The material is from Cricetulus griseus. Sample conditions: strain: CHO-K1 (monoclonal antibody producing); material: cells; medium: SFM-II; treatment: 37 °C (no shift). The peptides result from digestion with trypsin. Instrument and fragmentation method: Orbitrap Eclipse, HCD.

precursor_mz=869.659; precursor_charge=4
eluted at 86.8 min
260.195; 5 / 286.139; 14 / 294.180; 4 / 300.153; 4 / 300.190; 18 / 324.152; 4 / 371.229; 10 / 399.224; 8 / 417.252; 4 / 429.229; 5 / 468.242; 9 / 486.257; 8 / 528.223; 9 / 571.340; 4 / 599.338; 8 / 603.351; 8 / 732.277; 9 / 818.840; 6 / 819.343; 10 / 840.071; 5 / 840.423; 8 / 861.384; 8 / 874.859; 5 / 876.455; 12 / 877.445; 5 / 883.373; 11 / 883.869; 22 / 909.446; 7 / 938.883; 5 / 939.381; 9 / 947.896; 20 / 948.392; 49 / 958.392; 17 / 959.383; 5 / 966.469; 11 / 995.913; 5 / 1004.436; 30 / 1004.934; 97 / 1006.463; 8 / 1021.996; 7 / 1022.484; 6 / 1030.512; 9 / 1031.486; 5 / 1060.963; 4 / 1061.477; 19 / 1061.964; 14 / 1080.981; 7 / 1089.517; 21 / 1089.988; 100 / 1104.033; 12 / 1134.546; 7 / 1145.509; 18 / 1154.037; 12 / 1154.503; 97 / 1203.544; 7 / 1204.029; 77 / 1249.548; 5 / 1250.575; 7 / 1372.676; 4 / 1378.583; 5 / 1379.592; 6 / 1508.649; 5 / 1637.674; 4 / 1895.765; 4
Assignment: MNDNKEPEPITFQDEDEAQLNKENWTVIK
How sure: 90%
Runners-up: none found
PTMs: none | Formula: C150H231N39O54S | Calculated monoisotopic mass: 3474.6249 Da | Share of listed intensity explained: 9% | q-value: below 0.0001 | Observed mass: 3474.607 Da
Fragment ions:
- 260.195: y2
- 966.469: y16(2+)
- 1030.512: y17(2+)
- 1104.033: y18(2+)
- 840.071: y21(3+)
- 1372.676: y23(2+)
- 958.392: b8
- 528.223: b9(2+)
- 1508.649: b25(2+)
- 1021.996: y17-NH3(2+)
Further peaks fit a co-eluting peptide: SIVEGIIEEEEEDEEGSESVNKR/3 at m/z 869.40, with b3 300.190, y3 417.252, b5 486.257, b6 599.338, y5 603.351, y8 876.455